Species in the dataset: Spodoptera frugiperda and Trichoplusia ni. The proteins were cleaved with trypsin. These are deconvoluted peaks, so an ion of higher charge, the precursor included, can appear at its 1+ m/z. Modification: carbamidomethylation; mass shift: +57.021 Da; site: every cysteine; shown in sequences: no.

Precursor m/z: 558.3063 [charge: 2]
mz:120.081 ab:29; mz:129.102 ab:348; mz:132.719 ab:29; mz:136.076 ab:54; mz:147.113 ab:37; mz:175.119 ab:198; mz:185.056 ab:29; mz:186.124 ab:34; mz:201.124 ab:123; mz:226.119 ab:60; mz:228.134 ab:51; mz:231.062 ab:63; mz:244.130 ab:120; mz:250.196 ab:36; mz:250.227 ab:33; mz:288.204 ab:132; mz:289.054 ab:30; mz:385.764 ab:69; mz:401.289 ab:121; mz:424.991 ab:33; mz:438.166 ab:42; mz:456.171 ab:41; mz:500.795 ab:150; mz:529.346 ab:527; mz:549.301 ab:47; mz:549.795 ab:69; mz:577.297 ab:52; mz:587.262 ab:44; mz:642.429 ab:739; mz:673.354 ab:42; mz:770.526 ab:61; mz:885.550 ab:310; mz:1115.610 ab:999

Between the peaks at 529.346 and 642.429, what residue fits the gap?
gap=113.083; residue=leucine or isoleucine (L/I); residue mass=113.084

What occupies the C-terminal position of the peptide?
R (arginine).

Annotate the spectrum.
175.12 → y1+
288.20 → y2+
401.29 → y3+
529.35 → y4+
642.43 → y5+
770.53 → y6+
385.76 → y6++
885.55 → y7+
500.80 → y8++
231.06 → b2+
587.26 → b5+
456.17 → b4-H2O+
549.30 → parent-H2O++
549.80 → parent-NH3++
1115.61 → parent+
244.13 → internal-DK

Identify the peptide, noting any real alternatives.
DDDKLQILR
Match probability: 99%